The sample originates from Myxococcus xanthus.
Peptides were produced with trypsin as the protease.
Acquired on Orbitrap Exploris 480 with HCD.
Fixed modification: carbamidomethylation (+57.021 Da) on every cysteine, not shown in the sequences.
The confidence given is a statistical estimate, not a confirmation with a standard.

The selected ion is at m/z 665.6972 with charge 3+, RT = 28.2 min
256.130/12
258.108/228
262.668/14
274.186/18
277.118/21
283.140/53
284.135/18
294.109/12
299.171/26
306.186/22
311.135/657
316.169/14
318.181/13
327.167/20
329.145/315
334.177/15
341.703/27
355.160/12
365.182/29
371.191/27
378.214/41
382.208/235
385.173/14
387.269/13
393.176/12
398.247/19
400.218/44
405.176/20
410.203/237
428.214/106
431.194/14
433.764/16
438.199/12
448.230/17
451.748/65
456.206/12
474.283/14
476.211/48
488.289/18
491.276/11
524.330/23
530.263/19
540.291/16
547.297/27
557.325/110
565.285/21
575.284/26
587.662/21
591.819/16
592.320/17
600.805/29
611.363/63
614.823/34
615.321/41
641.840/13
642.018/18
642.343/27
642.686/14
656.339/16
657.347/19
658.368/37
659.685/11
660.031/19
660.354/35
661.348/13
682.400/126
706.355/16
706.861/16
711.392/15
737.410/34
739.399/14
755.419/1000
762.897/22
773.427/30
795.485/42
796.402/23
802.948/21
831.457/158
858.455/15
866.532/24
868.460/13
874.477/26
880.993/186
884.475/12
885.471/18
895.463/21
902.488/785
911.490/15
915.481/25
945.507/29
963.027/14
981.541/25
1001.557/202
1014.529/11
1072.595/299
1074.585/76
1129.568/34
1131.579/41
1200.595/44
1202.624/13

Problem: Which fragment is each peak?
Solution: y4^2 (262.668), y2 (274.186), y5^2 (306.186), b3-H2O (316.169), b3 (334.177), y6^2 (341.703), internal-LADA (371.191), y3 (387.269), y7^2 (398.247), y8^2 (433.764), y9^2 (491.276), y4 (524.330), b11^2 (565.285), y17^3 (587.662), b12^2 (600.805), y5 (611.363), y18^3 (642.018), b13^2 (657.347), parent-H2O^3 (659.685), parent-NH3^3 (660.031), y6 (682.400), y7 (795.485), b16-NH3^2 (796.402), y15^2 (802.948), y16^2 (831.457), y8 (866.532), y17^2 (880.993), y9 (981.541), b10 (1014.529), b11 (1129.568), b12 (1200.595)

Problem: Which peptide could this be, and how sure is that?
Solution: AYVGGRPELADALASHLVR
Certainty: 0.99
Probably co-isolated: EQAVFPTPWVR, 2+, precursor 665.35. Ions: b2 (258.108), b3 (329.145), b4 (428.214), b5 (575.284), y5 (658.368), y6 (755.419), y7 (902.488), y8 (1001.557), y9 (1072.595)